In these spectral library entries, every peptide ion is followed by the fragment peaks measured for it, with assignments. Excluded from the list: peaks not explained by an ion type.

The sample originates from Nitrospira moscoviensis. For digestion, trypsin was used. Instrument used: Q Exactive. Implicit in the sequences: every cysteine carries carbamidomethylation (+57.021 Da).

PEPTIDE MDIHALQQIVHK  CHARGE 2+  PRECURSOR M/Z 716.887
  101.071	12 "Q immonium"
  104.053	8 "M immonium"
  110.071	100 "H immonium"
  129.102	35 "y1-H2O"
  147.113	15 "y1"
  247.073	10 "b2"
  266.160	12 "y2-H2O"
  284.170	22 "y2"
  383.240	8 "y3"
  469.223	15 "b8²⁺"
  497.215	8 "b4"
  537.309	18 "y9²⁺"
  568.255	11 "b5"
  865.511	14 "y7"
  936.552	10 "y8"
Certainty: 99%

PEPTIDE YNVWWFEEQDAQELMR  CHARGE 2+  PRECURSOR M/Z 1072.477
  159.091	24 "W immonium"
  175.118	18 "y1"
  186.123	4 "NV-CO internal"
  214.117	4 "NV internal"
  250.117	5 "a2"
  258.159	4 "VW-CO internal"
  261.086	8 "b2-NH3"
  278.112	100 "b2"
  286.153	9 "VW internal"
  289.131	4 "y2-NH3"
  306.158	11 "y2"
  345.170	7 "WW-CO internal"
  349.186	4 "a3"
  373.163	9 "WW internal"
  377.180	31 "b3"
  400.196	6 "NVW internal"
  419.242	11 "y3"
  535.265	4 "a4"
  546.233	3 "b4-NH3"
  548.284	6 "y4"
  563.258	10 "b4"
  659.313	3 "y5-NH3"
  676.339	5 "y5"
  747.377	32 "y6"
  749.342	4 "b5"
  862.405	10 "y7"
  973.437	4 "y8-NH3"
  990.462	13 "y8"
  1101.496	4 "y9-H2O"
  1119.500	19 "y9"
  1230.541	5 "y10-H2O"
  1231.527	4 "y10-NH3"
  1248.545	23 "y10"
  1378.599	4 "y11-NH3"
  1395.615	52 "y11"
  1564.669	3 "y12-NH3"
  1581.694	37 "y12"
  1767.778	14 "y13"
Certainty: 99%

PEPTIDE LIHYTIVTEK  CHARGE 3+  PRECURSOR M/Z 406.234
  86.097	100 "L/I immonium"
  102.055	3 "E immonium"
  110.071	25 "H immonium"
  129.102	27 "y1-H2O"
  130.086	17 "y1-NH3"
  136.075	13 "Y immonium"
  147.112	28 "y1"
  183.112	11 "VT-H2O internal"
  185.164	14 "IV-CO internal"
  199.179	5 "a2"
  201.123	5 "VT internal"
  203.101	7 "TE-CO internal"
  213.159	4 "IV internal"
  223.154	3 "IH-CO internal"
  231.094	3 "TE internal"
  251.149	15 "IH internal"
  258.143	12 "y2-H2O"
  276.154	9 "y2"
  301.128	10 "HY internal"
  346.221	4 "b3-H2O"
  364.233	18 "b3"
  377.201	29 "y3"
  384.164	4 "HYT-H2O internal"
  402.172	4 "HYT internal"
  414.214	3 "IHY internal"
  476.270	16 "y4"
  495.761	4 "y8²⁺"
  527.290	4 "b4"
  610.331	5 "b5-H2O"
  628.339	10 "b5"
  690.395	3 "y6"
Certainty: 99%